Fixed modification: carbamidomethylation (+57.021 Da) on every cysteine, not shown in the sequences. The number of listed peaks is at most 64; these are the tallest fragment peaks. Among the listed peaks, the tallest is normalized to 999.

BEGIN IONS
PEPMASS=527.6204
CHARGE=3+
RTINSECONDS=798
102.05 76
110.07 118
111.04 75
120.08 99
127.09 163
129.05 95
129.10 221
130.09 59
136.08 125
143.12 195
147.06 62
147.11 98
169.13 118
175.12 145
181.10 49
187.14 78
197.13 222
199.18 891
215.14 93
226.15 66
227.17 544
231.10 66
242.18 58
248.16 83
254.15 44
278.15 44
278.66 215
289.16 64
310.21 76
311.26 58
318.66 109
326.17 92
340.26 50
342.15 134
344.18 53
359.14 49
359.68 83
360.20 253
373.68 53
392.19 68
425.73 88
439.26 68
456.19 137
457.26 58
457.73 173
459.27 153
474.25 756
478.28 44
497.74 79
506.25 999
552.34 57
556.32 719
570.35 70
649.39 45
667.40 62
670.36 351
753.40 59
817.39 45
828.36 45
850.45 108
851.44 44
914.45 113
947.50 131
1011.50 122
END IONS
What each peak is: y1 (175.12), y2 (289.16), y3 (360.20), y4 (459.27), y5 (556.32), y5²⁺ (278.66), y6 (670.36), y7 (817.39), y8 (914.45), y8²⁺ (457.73), y9 (1011.50), y9²⁺ (506.25), b2 (227.17), b3 (340.26), b5 (570.35), b6 (667.40), y7-CH4SO (753.40), y8-CH4SO (850.45), y8-CH4SO²⁺ (425.73), y9-CH4SO (947.50), y9-CH4SO²⁺ (474.25), y9-NH3²⁺ (497.74), b5-H2O (552.34), b6-H2O (649.39), a2 (199.18), int(PV-CO) (169.13), int(LT-CO) (187.14), int(PV) (197.13), int(LT) (215.14), int(TE) (231.10), int(LTE-H2O) (326.17), int(PPM(ox)) (342.15), int(LTE) (344.18), int(PM(ox)N) (359.14), int(PPM(ox)N) (456.19), int(LLTE) (457.26), imm E (102.05)
Peptide: ILLTEPPM(ox)NPVANR (99%)
Mods: oxidation on M8
Molecular formula: C69H117N19O21S
Monoisotopic mass: 1579.8392 Da
Precursor mass error: +0.1 ppm
Matched intensity: 76%
Cleavages seen: 11 of 13
Protein: Actin-related protein 2 (arpB, O96621)
Taxon: Dictyostelium discoideum
Residues the ladder does not order: T4-E5

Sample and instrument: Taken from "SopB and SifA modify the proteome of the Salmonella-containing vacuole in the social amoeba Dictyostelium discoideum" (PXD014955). The study covers Dictyostelium discoideum and Salmonella enterica subsp. enterica serovar Typhimurium str. 14028S. Sample conditions: fraction: gel slice 6. Enzyme used for proteolysis: trypsin. Instrument = Q Exactive; fragmentation = HCD.